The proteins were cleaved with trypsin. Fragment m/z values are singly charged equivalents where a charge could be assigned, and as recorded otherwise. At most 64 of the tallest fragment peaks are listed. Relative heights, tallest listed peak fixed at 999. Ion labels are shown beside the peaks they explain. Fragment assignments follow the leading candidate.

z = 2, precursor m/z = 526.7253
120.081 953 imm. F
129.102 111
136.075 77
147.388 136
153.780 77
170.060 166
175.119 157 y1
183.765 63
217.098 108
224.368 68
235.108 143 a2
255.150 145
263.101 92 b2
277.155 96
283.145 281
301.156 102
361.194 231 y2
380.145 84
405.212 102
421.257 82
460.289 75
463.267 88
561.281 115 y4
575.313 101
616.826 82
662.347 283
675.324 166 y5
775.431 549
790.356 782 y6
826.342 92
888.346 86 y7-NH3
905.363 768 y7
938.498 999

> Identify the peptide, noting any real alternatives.
1. FDDNAEWR, 99%

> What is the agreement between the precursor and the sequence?
By calculation the m/z is 526.7252, which means an error of +0.1 ppm.